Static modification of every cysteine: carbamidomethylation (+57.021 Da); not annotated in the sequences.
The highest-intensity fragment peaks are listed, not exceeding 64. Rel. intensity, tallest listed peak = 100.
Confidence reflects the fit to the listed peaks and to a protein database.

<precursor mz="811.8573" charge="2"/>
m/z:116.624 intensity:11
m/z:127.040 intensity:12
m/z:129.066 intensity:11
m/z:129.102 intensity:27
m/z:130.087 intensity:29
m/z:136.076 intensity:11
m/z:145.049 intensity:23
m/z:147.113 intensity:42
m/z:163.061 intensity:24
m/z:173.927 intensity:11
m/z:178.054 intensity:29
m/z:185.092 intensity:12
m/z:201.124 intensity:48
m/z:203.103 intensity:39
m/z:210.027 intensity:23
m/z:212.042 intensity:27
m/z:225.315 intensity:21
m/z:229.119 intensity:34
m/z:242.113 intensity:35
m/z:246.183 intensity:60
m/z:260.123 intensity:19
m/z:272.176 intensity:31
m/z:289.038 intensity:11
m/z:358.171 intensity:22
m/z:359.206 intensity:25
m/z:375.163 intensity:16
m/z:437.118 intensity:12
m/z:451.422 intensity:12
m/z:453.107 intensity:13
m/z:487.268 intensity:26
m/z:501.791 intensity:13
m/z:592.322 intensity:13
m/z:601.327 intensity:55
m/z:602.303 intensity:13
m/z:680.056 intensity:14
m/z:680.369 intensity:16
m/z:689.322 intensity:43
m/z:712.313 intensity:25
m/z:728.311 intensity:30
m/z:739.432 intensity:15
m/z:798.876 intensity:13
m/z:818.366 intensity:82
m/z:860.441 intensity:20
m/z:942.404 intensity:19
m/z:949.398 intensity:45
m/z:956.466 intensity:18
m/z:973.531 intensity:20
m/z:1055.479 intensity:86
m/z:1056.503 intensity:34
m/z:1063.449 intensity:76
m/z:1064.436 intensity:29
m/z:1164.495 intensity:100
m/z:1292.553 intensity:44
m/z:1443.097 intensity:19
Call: TTGAQTNMESNESPR
Confidence: very high, 99%
Modifications: none
Elemental formula: C62H103N21O28S
Calculated monoisotopic mass: 1621.7002 Da
Mass error: -0.1 ppm
Intensity explained: 37%
Cleavages seen: 10 of 14
Protein's organism: Saccharomyces cerevisiae
Measured neutral mass: 1621.700 Da
Assigned peaks: 1164.495 y10 | 818.366 y7 | 1063.449 y9 | 949.398 y8 | 1292.553 y11 | 689.322 y6 | 203.103 b2 | 242.113 b3-H2O | 272.176 y2 | 359.206 y3 | 358.171 int. TGAQ | 260.123 b3 | 185.092 b2-H2O

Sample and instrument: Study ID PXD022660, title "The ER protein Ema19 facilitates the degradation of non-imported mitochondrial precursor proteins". The study's record names Chlamydomonas reinhardtii and Saccharomyces cerevisiae. Sample details: material: cell lysate; medium: full medium with 2% glucose; extract: GFP-Trap co-immunoprecipitation, on-bead tryptic digest. Cleaved with trypsin. The instrument was Q Exactive HF. The peak lists were processed by MaxQuant, which moves fragments of known charge to their 1+ m/z.